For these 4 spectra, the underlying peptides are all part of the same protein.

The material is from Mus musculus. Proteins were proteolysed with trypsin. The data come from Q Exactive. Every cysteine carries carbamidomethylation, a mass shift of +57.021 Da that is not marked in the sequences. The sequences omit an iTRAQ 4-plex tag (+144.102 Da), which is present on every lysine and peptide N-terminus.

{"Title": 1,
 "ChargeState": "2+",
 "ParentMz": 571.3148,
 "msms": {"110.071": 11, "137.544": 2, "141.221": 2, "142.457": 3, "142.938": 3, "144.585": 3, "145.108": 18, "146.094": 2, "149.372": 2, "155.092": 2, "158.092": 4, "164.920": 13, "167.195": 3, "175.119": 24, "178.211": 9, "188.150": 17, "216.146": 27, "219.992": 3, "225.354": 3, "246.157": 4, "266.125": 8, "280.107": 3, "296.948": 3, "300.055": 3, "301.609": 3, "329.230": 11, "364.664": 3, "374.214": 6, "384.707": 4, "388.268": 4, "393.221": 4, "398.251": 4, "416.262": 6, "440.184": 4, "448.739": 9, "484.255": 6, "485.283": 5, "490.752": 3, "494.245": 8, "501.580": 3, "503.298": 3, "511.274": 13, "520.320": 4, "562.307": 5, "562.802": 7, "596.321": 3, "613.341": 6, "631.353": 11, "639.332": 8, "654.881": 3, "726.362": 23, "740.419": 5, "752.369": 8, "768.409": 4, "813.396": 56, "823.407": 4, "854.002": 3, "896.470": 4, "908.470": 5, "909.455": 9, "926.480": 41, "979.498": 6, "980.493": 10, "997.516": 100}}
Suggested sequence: ALSSQHQAR
Certainty: high, 99%
Explained peaks: y1 = 175.119 | y2 = 246.157 | y3 = 374.214 | y4 = 511.274 | y5 = 639.332 | y6 = 726.362 | y7 = 813.396 | y8 = 926.480 | b1 = 216.146 | b2 = 329.230 | b3 = 416.262 | b4 = 503.298 | b5 = 631.353 | b6 = 768.409 | b6^2 = 384.707 | b7 = 896.470 | b7^2 = 448.739 | b8^2 = 484.255 | y1-NH3 = 158.092 | y4-NH3 = 494.245 | y8-H2O = 908.470 | y8-NH3 = 909.455 | b3-H2O = 398.251 | b4-H2O = 485.283 | b5-H2O = 613.341 | a1 = 188.150 | a3 = 388.268 | a6 = 740.419 | p-H2O^2 = 562.307 | p-NH3^2 = 562.802 | internal QH = 266.125 | imm(H) = 110.071 | cleaved tag = 145.108

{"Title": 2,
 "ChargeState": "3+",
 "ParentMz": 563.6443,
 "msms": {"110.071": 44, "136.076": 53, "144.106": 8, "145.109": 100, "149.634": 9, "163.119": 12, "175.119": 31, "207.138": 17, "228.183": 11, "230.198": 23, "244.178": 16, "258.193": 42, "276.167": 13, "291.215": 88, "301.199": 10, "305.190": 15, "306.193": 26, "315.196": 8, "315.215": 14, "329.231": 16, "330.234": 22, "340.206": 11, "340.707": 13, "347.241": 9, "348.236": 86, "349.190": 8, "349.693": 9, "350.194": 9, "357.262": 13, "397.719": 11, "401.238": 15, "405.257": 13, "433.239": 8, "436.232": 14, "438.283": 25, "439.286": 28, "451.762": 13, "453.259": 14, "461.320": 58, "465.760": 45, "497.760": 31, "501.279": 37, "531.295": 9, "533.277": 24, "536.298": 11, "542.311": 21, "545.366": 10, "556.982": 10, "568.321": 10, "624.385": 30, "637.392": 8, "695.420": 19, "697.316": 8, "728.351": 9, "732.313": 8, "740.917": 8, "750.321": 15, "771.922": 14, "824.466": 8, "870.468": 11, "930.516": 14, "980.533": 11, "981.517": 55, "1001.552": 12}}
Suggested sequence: M[Oxidation]KETAEAYLGK
Certainty: high, 99%
Explained peaks: y1 = 291.215 | y2 = 348.236 | y3 = 461.320 | y4 = 624.385 | y5 = 695.420 | y6 = 824.466 | b4^2 = 397.719 | b5^2 = 433.239 | b6^2 = 497.760 | b7^2 = 533.277 | b6-CH4SO = 930.516 | b7-CH4SO = 1001.552 | p-CH4SO^3 = 542.311 | imm(Y) = 136.076 | cleaved tag = 145.109

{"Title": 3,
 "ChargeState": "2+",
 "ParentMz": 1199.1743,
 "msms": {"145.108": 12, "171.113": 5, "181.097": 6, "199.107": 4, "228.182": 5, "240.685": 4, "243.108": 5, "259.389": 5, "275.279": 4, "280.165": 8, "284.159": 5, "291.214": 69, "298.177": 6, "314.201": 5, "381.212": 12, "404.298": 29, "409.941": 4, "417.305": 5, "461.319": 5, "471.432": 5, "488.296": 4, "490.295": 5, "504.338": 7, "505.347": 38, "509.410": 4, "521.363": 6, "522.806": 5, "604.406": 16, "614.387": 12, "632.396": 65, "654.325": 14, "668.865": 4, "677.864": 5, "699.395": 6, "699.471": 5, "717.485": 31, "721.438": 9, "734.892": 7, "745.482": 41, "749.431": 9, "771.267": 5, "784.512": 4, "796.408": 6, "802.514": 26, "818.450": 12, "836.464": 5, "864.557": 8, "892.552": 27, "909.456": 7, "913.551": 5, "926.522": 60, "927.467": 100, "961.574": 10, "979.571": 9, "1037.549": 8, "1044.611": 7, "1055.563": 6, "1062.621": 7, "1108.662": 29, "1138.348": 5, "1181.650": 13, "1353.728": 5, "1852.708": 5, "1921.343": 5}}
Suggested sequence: KSQIFSTASDNQPTVTIK
Certainty: high, 99%
Explained peaks: y1 = 291.214 | y2 = 404.298 | y3 = 505.347 | y4 = 604.406 | y6 = 802.514 | y8 = 1044.611 | b1 = 417.305 | b2 = 504.338 | b3 = 632.396 | b4 = 745.482 | b5 = 892.552 | b6 = 979.571 | b10 = 1353.728 | y6-H2O = 784.512 | y7-NH3 = 913.551 | b3-H2O = 614.387 | b6-H2O = 961.574 | b7-H2O = 1062.621 | a4 = 717.485 | a5 = 864.557 | internal PT-CO = 171.113 | internal PT-H2O = 181.097 | internal PT = 199.107 | internal NQ = 243.108 | internal PTV-H2O = 280.165 | internal PTV = 298.177 | cleaved tag = 145.108

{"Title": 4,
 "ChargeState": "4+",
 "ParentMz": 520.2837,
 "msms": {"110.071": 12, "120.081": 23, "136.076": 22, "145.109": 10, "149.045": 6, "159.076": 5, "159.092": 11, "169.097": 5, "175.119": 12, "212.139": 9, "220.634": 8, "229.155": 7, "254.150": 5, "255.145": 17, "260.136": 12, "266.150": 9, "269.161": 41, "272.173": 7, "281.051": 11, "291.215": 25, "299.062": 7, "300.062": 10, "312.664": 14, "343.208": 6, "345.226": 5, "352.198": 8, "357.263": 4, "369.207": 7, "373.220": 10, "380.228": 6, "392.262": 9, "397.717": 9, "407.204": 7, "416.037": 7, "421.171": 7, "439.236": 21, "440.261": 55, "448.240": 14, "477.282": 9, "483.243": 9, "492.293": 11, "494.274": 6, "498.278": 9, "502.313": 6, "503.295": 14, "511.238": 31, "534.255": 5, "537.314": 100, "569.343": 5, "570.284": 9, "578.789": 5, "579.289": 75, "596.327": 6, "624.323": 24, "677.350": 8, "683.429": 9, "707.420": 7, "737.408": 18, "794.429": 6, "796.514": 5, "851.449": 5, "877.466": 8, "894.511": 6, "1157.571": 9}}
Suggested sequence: DNHLLGTFDLTGIPPAPR
Certainty: high, 99%
Explained peaks: y1 = 175.119 | y2 = 272.173 | y3 = 343.208 | y4 = 440.261 | y4^2 = 220.634 | y5 = 537.314 | y5^2 = 269.161 | y7 = 707.420 | b1 = 260.136 | b3 = 511.238 | b4 = 624.323 | b4^2 = 312.664 | b5 = 737.408 | b5^2 = 369.207 | b6 = 794.429 | b6^2 = 397.717 | b7^2 = 448.240 | b9 = 1157.571 | b9^2 = 579.289 | y2-NH3 = 255.145 | b7-H2O = 877.466 | b7-H2O^2 = 439.236 | b9-H2O^2 = 570.284 | b11-H2O^2 = 677.350 | a3 = 483.243 | a4 = 596.327 | internal GT = 159.076 | internal PA = 169.097 | internal PPA = 266.150 | internal GTFD = 421.171 | imm(H) = 110.071 | imm(F) = 120.081 | cleaved tag = 145.109

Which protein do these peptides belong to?
Endoplasmic reticulum chaperone BiP (Hspa5, P20029).

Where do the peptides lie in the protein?
MKETAEAYLGK (154-164), ALSSQHQAR (299-307), KSQIFSTASDNQPTVTIK (448-465), DNHLLGTFDLTGIPPAPR (476-493).

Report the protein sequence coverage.
A total of 56 of 655 residues (9%).